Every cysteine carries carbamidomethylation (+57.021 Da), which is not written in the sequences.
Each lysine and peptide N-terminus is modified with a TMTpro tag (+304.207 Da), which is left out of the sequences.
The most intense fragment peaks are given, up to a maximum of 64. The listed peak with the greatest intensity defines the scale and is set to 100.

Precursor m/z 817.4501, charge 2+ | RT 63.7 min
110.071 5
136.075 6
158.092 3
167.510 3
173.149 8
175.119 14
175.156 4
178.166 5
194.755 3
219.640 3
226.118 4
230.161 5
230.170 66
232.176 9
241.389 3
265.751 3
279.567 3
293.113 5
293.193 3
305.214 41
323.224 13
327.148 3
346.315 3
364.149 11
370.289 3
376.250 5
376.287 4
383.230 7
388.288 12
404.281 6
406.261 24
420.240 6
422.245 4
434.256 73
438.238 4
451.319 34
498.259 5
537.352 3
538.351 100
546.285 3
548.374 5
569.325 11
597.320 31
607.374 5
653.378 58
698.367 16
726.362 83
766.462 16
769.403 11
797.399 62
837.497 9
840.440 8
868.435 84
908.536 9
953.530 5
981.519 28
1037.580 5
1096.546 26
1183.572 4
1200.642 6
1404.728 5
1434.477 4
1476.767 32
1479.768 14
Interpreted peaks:
- 451.319: y1+
- 538.351: y2+
- 653.378: y3+
- 766.462: y4+
- 837.497: y5+
- 908.536: y6+
- 1037.580: y7+
- 1200.642: y8+
- 434.256: b1+
- 597.320: b2+
- 726.362: b3+
- 797.399: b4+
- 868.435: b5+
- 981.519: b6+
- 1096.546: b7+
- 1183.572: b8+
- 406.261: a1+
- 569.325: a2+
- 698.367: a3+
- 769.403: a4+
- 840.440: a5+
- 953.530: a6+
- 293.113: internal-YE
- 364.149: internal-YEA
- 136.075: immonium Y
- 305.214: cleaved tag
Top candidate: EYEAALN[+0.9840]SK [secure]
Modified residues: deamidation on N7
Molecular formula: C60[13C]14H118N12[15N]4O24
Precursor mass error: +0.0 ppm
Explained intensity: 73%
Source protein: Lamin-B1 (Lmnb1, P14733)
Neutral mass: 1632.886 Da

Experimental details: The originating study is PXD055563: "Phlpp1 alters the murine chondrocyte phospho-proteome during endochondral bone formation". The sample analysed here came from Mus musculus. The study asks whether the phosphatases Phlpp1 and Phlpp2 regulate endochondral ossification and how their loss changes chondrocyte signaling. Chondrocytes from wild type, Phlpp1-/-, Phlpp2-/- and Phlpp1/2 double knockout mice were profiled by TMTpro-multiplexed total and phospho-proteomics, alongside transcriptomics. The sample: material: chondrocytes; extract: total protein (unenriched); fraction: 05. The proteins underwent trypsin digestion. Run on Orbitrap Fusion Lumos.